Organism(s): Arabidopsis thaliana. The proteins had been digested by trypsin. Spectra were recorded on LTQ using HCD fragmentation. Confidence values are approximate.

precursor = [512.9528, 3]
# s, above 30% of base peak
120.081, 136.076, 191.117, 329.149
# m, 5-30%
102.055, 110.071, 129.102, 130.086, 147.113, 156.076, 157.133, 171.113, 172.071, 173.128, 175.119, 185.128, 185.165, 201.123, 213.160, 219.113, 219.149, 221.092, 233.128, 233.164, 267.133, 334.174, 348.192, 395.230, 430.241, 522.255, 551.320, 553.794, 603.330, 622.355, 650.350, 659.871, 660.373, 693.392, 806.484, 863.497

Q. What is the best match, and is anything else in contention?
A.
#1 AFLVTNQLKPYDK [0.99]

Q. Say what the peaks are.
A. 147.11 (y1) | 522.26 (y4) | 650.35 (y5) | 553.79 (y9++) | 603.33 (y10++) | 659.87 (y11++) | 219.11 (b2) | 129.10 (y1-H2O) | 130.09 (y1-NH3) | 191.12 (a2) | 173.13 (int VT-CO) | 185.17 (int LV-CO) | 201.12 (int VT) | 213.16 (int LV) | 120.08 (immonium F) | 136.08 (immonium Y) | 660.37 (y11++ iso1)
Probably co-isolated: YGLAAGVFTK, 2+, precursor 513.78. Ions: 221.09 (b2) | 334.17 (b3) | 395.23 (y3) | 551.32 (y5) | 622.36 (y6) | 693.39 (y7) | 863.50 (y9)